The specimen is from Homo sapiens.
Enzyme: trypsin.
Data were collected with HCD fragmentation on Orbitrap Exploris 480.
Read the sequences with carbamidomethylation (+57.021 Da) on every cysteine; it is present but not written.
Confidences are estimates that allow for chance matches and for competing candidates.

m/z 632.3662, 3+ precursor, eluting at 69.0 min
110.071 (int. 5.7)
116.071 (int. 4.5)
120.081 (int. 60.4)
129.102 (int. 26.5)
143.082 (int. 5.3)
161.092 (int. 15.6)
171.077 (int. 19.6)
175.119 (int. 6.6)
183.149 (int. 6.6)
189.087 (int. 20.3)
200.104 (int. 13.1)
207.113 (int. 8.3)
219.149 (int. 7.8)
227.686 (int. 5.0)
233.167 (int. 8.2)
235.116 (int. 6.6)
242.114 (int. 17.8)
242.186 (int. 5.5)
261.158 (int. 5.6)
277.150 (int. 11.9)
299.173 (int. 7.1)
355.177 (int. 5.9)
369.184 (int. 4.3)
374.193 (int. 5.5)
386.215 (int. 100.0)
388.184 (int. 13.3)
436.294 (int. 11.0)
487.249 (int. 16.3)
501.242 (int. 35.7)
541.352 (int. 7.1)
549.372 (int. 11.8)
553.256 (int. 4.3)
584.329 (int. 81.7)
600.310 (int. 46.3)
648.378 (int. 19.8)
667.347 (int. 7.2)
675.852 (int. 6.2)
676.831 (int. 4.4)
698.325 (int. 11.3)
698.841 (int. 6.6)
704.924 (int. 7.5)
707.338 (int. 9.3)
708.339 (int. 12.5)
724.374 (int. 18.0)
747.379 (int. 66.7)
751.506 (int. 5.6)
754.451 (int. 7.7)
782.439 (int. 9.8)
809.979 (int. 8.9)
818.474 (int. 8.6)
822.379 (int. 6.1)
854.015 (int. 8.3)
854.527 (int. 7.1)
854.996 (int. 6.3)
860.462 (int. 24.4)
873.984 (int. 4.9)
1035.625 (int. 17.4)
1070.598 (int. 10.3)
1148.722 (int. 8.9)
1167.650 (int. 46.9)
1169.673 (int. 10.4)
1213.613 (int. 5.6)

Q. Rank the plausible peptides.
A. TSAQVIKPPLIFVDPNR
How sure: strong

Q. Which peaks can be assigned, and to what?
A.
175.119 y1
386.215 y3
501.242 y4
600.310 y5
747.379 y6
374.193 y6++
860.462 y7
1070.598 y9
1167.650 y10
584.329 y10++
704.924 y12++
754.451 y13++
818.474 y14++
189.087 b2
388.184 b4
487.249 b5
1035.625 b10
369.184 y3-NH3
171.077 b2-H2O
242.114 b3-H2O
161.092 a2
200.104 int AQ
233.167 int IF-CO
242.186 int IK
261.158 int IF
299.173 int AQV
436.294 int IKPP
120.081 imm F

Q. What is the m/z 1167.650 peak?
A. The peak at m/z 1167.650 comes from y10, that is, the last 10 residues (PPLIFVDPNR), charge 1+.

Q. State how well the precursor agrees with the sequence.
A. The computed m/z is 632.3632; the error is therefore +4.8 ppm.

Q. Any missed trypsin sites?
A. No, none.